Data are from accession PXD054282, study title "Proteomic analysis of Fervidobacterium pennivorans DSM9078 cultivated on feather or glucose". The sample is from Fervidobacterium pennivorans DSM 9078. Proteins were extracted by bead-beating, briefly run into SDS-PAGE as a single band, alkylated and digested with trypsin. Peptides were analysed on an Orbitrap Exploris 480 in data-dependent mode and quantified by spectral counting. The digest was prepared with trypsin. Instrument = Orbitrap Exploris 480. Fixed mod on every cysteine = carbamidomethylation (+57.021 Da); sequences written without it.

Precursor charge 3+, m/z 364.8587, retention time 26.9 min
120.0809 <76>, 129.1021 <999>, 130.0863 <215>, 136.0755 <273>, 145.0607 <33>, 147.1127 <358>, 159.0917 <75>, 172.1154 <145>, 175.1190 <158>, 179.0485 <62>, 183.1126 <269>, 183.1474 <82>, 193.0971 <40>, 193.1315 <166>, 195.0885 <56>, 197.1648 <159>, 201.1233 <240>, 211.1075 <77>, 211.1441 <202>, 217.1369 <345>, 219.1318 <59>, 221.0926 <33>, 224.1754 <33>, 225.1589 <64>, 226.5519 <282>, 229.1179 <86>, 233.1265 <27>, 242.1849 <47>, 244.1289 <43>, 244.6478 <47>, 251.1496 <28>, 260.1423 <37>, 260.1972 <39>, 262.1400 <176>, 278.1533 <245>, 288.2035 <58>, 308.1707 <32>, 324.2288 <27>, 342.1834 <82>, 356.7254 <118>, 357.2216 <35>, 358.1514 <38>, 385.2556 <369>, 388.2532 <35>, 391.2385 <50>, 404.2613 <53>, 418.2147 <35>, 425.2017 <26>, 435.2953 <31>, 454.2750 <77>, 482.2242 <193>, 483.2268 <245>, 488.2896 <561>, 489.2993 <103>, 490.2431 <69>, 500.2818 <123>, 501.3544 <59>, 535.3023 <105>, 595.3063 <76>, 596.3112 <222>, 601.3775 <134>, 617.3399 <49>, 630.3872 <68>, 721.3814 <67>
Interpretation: ISGNWMTKR 0.90
Modifications: none; Mass error: -0.3 ppm; Matched intensity: 13%; Protein match: L-asparaginase/GlutRNAGln amidotransferase subunit D (Ferpe_1903, H9UEK9); Position in protein: 2-10; Stretches of unproven order: T7-K8
Fragment annotation:
159.0917 → immonium W
175.1190 → y1+
183.1126 → b2-H2O+
201.1233 → b2+
404.2613 → y3+
418.2147 → y6++
490.2431 → y8++
535.3023 → y4+
721.3814 → y5+